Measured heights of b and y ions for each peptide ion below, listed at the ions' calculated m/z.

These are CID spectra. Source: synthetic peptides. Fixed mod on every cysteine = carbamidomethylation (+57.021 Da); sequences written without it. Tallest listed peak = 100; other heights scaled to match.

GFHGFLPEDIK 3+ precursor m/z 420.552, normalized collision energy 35
147.113=1 <y1>
205.097=1 <b2>
260.197=29 <y2>
273.627=1 <b5^2>
301.163=99 <y5^2>
330.169=91 <b6^2>
342.156=18 <b3>
357.705=3 <y6^2>
375.224=2 <y3>
378.695=10 <b7^2>
399.178=1 <b4>
431.239=1 <y7^2>
443.216=2 <b8^2>
459.750=1 <y8^2>
500.730=38 <b9^2>
504.266=6 <y4>
528.280=1 <y9^2>
546.246=4 <b5>
557.272=1 <b10^2>
601.319=100 <y5>
659.330=50 <b6>
714.403=1 <y6>
885.425=1 <b8>
1000.452=1 <b9>

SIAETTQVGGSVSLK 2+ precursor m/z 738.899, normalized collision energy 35
260.197=3 <y2>
272.160=3 <b3>
324.190=1 <y7^2>
347.229=26 <y3>
401.203=5 <b4>
446.297=9 <y4>
488.277=1 <y10^2>
502.251=6 <b5>
533.329=10 <y5>
538.801=3 <y11^2>
590.351=25 <y6>
603.298=11 <b6>
603.322=11 <y12^2>
638.841=32 <y13^2>
647.372=100 <y7>
695.383=8 <y14^2>
731.357=5 <b7>
746.441=52 <y8>
830.425=37 <b8>
874.499=24 <y9>
887.447=10 <b9>
944.468=5 <b10>
975.547=29 <y10>
1031.500=5 <b11>
1076.595=29 <y11>
1130.569=14 <b12>
1205.637=11 <y12>
1217.601=6 <b13>
1276.674=10 <y13>
1330.685=6 <b14>

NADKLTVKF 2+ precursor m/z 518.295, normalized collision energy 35
166.086=8 <y1>
186.087=18 <b2>
215.108=1 <b4^2>
294.181=36 <y2>
301.114=8 <b3>
304.194=1 <y5^2>
322.174=1 <b6^2>
368.242=4 <y6^2>
393.250=10 <y3>
425.755=16 <y7^2>
429.209=4 <b4>
435.756=25 <b8^2>
461.274=23 <y8^2>
494.297=19 <y4>
542.293=12 <b5>
607.381=20 <y5>
643.341=14 <b6>
735.476=21 <y6>
742.409=100 <b7>
850.503=37 <y7>
870.504=11 <b8>
921.540=2 <y8>

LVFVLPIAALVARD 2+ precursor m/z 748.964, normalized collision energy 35
213.160=1 <b2>
290.146=2 <y2>
358.208=1 <y7^2>
360.228=12 <b3>
361.183=7 <y3>
459.297=19 <b4>
460.251=15 <y4>
463.277=1 <y9^2>
519.819=4 <y10^2>
572.381=48 <b5>
573.336=25 <y5>
642.887=19 <y12^2>
644.373=10 <y6>
669.433=6 <b6>
682.445=70 <b13^2>
692.422=3 <y13^2>
715.410=5 <y7>
782.517=2 <b7>
828.494=2 <y8>
853.555=5 <b8>
924.592=6 <b9>
925.547=100 <y9>
1037.676=6 <b10>
1038.631=26 <y10>
1136.744=5 <b11>
1137.699=9 <y11>
1207.781=3 <b12>
1284.767=8 <y12>
1383.836=1 <y13>

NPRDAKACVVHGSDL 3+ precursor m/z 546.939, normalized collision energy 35
212.103=1 <b2>
242.119=6 <b4^2>
247.129=12 <y2>
314.158=1 <y6^2>
334.161=5 <y3>
341.685=4 <b6^2>
368.204=18 <b3>
377.204=12 <b7^2>
391.182=7 <y4>
443.708=5 <y8^2>
457.219=7 <b8^2>
479.227=7 <y9^2>
483.231=80 <b4>
506.753=14 <b9^2>
528.241=43 <y5>
554.268=8 <b5>
556.287=9 <b10^2>
578.793=59 <y11^2>
624.817=100 <b11^2>
627.310=12 <y6>
636.306=3 <y12^2>
653.328=12 <b12^2>
682.363=25 <b6>
696.844=30 <b13^2>
714.357=1 <y13^2>
726.378=14 <y7>
753.400=8 <b7>
754.357=67 <b14^2>
762.883=3 <y14^2>
886.409=11 <y8>
913.431=1 <b8>
957.446=11 <y9>
1012.499=1 <b9>
1111.568=1 <b10>

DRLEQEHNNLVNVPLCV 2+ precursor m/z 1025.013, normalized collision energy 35
385.219=1 <b3>
391.201=1 <y3>
488.254=56 <y4>
511.736=1 <b8^2>
514.262=3 <b4>
568.758=3 <b9^2>
587.322=8 <y5>
625.300=3 <b10^2>
642.321=4 <b5>
674.834=4 <b11^2>
701.365=4 <y6>
704.356=1 <y12^2>
731.855=14 <b12^2>
771.363=8 <b6>
781.390=32 <b13^2>
800.433=3 <y7>
829.916=7 <b14^2>
832.907=1 <y14^2>
886.458=16 <b15^2>
889.449=4 <y15^2>
908.422=16 <b7>
913.518=1 <y8>
966.473=20 <b16^2>
967.499=13 <y16^2>
1022.465=1 <b8>
1027.560=1 <y9>
1136.508=5 <b9>
1141.603=1 <y10>
1249.592=14 <b10>
1278.662=5 <y11>
1348.660=31 <b11>
1407.705=1 <y12>
1462.703=14 <b12>
1535.763=1 <y13>
1561.772=100 <b13>
1664.806=1 <y14>
1771.909=1 <b15>
1777.890=1 <y15>

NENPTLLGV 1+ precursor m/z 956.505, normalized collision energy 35
288.192=1 <y3>
358.136=1 <b3>
401.276=1 <y4>
455.188=1 <b4>
502.324=1 <y5>
556.236=3 <b5>
599.376=22 <y6>
669.320=31 <b6>
713.419=7 <y7>
782.404=100 <b7>
839.426=22 <b8>
842.462=1 <y8>

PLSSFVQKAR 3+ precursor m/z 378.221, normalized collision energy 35
175.119=3 <y1>
187.629=1 <y3^2>
211.144=6 <b2>
246.156=3 <y2>
251.658=1 <y4^2>
298.176=1 <b3>
301.193=2 <y5^2>
374.251=2 <y3>
385.208=1 <b4>
418.243=5 <y7^2>
461.759=100 <y8^2>
479.771=1 <b9^2>
502.310=9 <y4>
518.301=41 <y9^2>
532.277=5 <b5>
601.378=1 <y5>
631.345=1 <b6>
748.446=1 <y6>
759.404=1 <b7>
835.478=1 <y7>
922.510=1 <y8>

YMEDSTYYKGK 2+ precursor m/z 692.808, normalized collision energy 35
204.134=4 <y2>
295.111=20 <b2>
332.229=6 <y3>
424.154=10 <b3>
481.235=1 <y8^2>
495.293=18 <y4>
539.181=16 <b4>
545.756=28 <y9^2>
611.276=38 <y10^2>
626.213=2 <b5>
658.356=17 <y5>
727.260=2 <b6>
759.404=17 <y6>
846.436=48 <y7>
890.324=3 <b7>
961.463=47 <y8>
1053.387=5 <b8>
1090.505=100 <y9>
1181.482=3 <b9>
1221.546=7 <y10>
1238.503=4 <b10>

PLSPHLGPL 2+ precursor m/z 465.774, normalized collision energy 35
132.102=1 <y1>
211.144=30 <b2>
229.155=31 <y2>
268.663=2 <y5^2>
286.176=17 <y3>
298.176=14 <b3>
317.190=1 <y6^2>
323.190=1 <b6^2>
360.706=1 <y7^2>
395.229=2 <b4>
417.248=2 <y8^2>
532.288=21 <b5>
536.319=28 <y5>
633.372=26 <y6>
645.372=16 <b6>
702.393=25 <b7>
720.404=100 <y7>
799.446=6 <b8>
833.488=17 <y8>

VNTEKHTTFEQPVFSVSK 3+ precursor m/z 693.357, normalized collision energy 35
214.119=3 <b2>
234.145=2 <y2>
284.160=1 <y5^2>
286.656=1 <b5^2>
315.166=2 <b3>
333.213=2 <y3>
355.185=1 <b6^2>
382.221=13 <y7^2>
405.709=3 <b7^2>
420.245=6 <y4>
444.209=2 <b4>
446.250=1 <y8^2>
456.233=5 <b8^2>
510.772=1 <y9^2>
529.767=11 <b9^2>
567.314=14 <y5>
572.304=2 <b5>
584.306=4 <y10^2>
594.288=16 <b10^2>
634.830=2 <y11^2>
658.318=46 <b11^2>
666.382=10 <y6>
706.844=1 <b12^2>
709.363=1 <b6>
753.883=5 <y13^2>
756.378=4 <b13^2>
763.435=100 <y7>
810.410=4 <b7>
817.930=8 <y14^2>
829.912=3 <b14^2>
873.428=6 <b15^2>
882.452=5 <y15^2>
891.493=16 <y8>
911.458=6 <b8>
922.963=6 <b16^2>
932.976=34 <y16^2>
966.479=4 <b17^2>
989.997=6 <y17^2>
1020.536=12 <y9>
1058.526=3 <b9>
1167.604=9 <y10>
1187.569=4 <b10>
1268.652=2 <y11>
1315.628=4 <b11>
1369.700=1 <y12>
1506.759=1 <y13>

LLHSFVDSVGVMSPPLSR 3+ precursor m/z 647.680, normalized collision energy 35
188.121=1 <y3^2>
226.137=2 <b4^2>
227.175=2 <b2>
236.648=1 <y4^2>
262.151=3 <y2>
285.174=13 <y5^2>
328.690=4 <y6^2>
349.205=1 <b6^2>
364.234=2 <b3>
375.235=3 <y3>
394.210=11 <y7^2>
406.719=2 <b7^2>
450.235=3 <b8^2>
451.266=3 <b4>
472.255=14 <y9^2>
472.288=14 <y4>
499.769=6 <b9^2>
521.789=5 <y10^2>
528.280=16 <b10^2>
565.305=6 <y11^2>
569.341=100 <y5>
577.814=49 <b11^2>
598.335=8 <b5>
643.334=1 <b12^2>
656.373=67 <y6>
672.353=7 <y13^2>
686.850=27 <b13^2>
697.403=3 <b6>
735.376=4 <b14^2>
745.887=2 <y14^2>
787.413=43 <y7>
789.403=7 <y15^2>
812.430=6 <b7>
840.445=5 <b16^2>
857.933=9 <y16^2>
886.482=7 <y8>
899.462=5 <b8>
914.475=4 <y17^2>
943.503=10 <y9>
998.531=9 <b9>
1042.571=1 <y10>
1055.552=13 <b10>
1129.603=1 <y11>
1154.620=10 <b11>
1244.630=1 <y12>
1285.661=1 <b12>
1372.693=1 <b13>

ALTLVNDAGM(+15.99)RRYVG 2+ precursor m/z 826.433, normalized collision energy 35
286.176=7 <b3>
338.171=2 <y3>
399.260=11 <b4>
463.237=73 <y8^2>
494.272=10 <y4>
498.329=16 <b5>
520.751=5 <y9^2>
577.772=5 <y10^2>
612.372=7 <b6>
627.306=5 <y11^2>
650.373=10 <y5>
657.851=21 <b12^2>
683.848=3 <y12^2>
727.398=52 <b7>
734.372=12 <y13^2>
739.383=9 <b13^2>
788.917=22 <b14^2>
798.436=12 <b8>
854.430=3 <y7>
855.457=2 <b9>
925.467=100 <y8>
1002.492=1 <b10>
1040.494=5 <y9>
1154.537=1 <y10>
1158.594=3 <b11>
1253.606=1 <y11>
1314.695=1 <b12>
1366.690=1 <y12>
1467.737=1 <y13>